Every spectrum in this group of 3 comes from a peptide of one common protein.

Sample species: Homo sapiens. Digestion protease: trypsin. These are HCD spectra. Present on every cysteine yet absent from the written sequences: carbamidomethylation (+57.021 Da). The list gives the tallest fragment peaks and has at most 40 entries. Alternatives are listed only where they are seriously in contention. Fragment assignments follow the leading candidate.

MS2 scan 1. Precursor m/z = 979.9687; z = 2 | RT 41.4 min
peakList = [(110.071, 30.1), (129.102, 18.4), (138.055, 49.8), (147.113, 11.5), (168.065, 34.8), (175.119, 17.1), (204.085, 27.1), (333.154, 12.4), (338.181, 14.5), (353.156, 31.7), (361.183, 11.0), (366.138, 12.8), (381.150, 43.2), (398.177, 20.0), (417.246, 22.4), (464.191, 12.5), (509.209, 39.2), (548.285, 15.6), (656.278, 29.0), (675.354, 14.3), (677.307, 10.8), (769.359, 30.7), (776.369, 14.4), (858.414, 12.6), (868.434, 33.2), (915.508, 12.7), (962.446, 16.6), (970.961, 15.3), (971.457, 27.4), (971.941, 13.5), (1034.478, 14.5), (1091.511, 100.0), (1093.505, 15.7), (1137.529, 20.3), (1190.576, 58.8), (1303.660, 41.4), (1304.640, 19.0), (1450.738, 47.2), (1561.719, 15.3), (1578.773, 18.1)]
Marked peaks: 110.07: Imm-H | 175.12: y1 | 338.18: y2 | 353.16: a4 | 381.15: b4 | 417.25: int(FLVG) | 509.21: b5 | 656.28: b6 | 675.35: y5 | 677.31: b13-H2O++ | 769.36: b7 | 858.41: y14++ | 868.43: b8 | 970.96: prec-H2O++ | 971.46: prec-NH3++ | 1034.48: y8 | 1091.51: y9 | 1137.53: b11-H2O | 1190.58: y10 | 1303.66: y11 | 1450.74: y12 | 1578.77: y13
Proposed peptides:
#1 GEGHQFLVGTEESHIYR (prob. 0.99)

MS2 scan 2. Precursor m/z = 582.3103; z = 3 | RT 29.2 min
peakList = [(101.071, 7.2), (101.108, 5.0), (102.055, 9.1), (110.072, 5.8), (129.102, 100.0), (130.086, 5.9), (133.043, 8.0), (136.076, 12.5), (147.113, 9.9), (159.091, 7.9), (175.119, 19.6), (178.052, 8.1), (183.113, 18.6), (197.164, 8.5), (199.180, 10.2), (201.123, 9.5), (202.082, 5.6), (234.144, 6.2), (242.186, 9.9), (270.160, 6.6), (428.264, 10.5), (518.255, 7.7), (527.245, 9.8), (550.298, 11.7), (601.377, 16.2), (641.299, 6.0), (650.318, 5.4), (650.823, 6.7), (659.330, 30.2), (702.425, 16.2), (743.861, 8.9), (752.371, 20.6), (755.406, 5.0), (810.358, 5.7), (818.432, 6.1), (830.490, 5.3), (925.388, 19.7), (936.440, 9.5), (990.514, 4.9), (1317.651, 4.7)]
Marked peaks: 101.07: Imm-Q | 101.11: a1 | 102.06: Imm-E | 133.04: Imm-C(cam) | 159.09: Imm-W | 175.12: y1 | 242.19: b2 | 428.26: b3 | 601.38: y5 | 650.82: y11-NH3++ | 659.33: y11++ | 702.43: y6 | 743.86: y12-NH3++ | 752.37: y12++ | 755.41: b6 | 830.49: y7 | 990.51: y8 | 1317.65: y11
Proposed peptides:
#1 KIWPTECQTGQLKR (prob. 0.99)

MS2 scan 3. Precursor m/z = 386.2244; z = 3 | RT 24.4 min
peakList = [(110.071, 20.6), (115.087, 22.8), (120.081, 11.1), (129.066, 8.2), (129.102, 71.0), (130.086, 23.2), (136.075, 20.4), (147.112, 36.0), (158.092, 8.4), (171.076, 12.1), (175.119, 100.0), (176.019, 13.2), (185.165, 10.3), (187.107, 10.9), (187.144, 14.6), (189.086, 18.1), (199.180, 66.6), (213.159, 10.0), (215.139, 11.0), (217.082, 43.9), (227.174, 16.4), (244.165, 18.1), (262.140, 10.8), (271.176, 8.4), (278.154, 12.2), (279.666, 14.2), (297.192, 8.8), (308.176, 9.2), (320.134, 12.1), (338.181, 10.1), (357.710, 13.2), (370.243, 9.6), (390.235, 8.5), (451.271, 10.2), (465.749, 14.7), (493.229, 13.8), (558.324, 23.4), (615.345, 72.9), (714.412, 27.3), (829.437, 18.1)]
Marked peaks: 129.10: y1-H2O | 130.09: y1-NH3 | 147.11: y1 | 187.11: y3-NH3++ | 187.14: int(LT-CO) | 189.09: int(TD-CO) | 199.18: a2 | 215.14: int(LT) | 217.08: int(TD) | 227.17: b2 | 262.14: y2 | 279.67: y5++ | 297.19: int(PAK) | 308.18: y6++ | 357.71: y7++ | 390.24: y3 | 465.75: y9++ | 558.32: y5 | 615.35: y6 | 714.41: y7 | 829.44: y8
Proposed peptides:
#1 LLTDVGPAKDK (prob. 0.99)

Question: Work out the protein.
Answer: Cilia- and flagella-associated protein 52 (CFAP52, Q8N1V2).

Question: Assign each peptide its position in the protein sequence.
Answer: KIWPTECQTGQLKR (193-206), LLTDVGPAKDK (238-248), GEGHQFLVGTEESHIYR (300-316).

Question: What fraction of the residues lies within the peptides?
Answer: They cover 7% of the protein, 42 of its 620 residues.